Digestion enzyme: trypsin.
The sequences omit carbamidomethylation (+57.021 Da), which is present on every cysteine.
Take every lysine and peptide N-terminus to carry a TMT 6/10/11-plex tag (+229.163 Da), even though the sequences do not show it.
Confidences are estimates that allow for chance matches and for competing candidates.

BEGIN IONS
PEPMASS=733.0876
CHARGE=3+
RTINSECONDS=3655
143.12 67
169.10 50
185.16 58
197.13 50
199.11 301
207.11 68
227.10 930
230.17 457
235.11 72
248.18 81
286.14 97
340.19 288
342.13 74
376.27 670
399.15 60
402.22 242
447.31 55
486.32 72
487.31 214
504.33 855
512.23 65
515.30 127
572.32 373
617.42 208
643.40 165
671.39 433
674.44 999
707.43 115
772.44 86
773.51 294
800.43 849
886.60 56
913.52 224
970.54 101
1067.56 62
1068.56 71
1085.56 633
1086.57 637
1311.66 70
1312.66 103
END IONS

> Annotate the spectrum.
y1 at 376.27 | y2 at 504.33 | y3 at 617.42 | y4 at 674.44 | y5 at 773.51 | b2 at 402.22 | b3 at 515.30 | b4 at 572.32 | b5 at 671.39 | b6 at 800.43 | b7 at 913.52 | b8 at 970.54 | b9 at 1085.56 | b11 at 1311.66 | y2-H2O at 486.32 | b9-H2O at 1067.56 | a3 at 487.31 | a5 at 643.40 | a6 at 772.44 | int PE-CO at 199.11 | int PE at 227.10 | int DLG at 286.14 | int PEL at 340.19 | int DPE at 342.13 | int GDPE at 399.15 | whole tag at 230.17 | b9-H2O M+1 at 1068.56 | b9 M+1 at 1086.57 | b11 M+1 at 1312.66

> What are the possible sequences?
GDLGVEIGDPELVGIQK (0.99)

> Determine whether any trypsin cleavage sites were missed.
None present.

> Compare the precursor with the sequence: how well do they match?
The m/z calculates to 733.0875, so the error is +0.1 ppm.

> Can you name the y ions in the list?
y1, y2, y3, y4 and y5.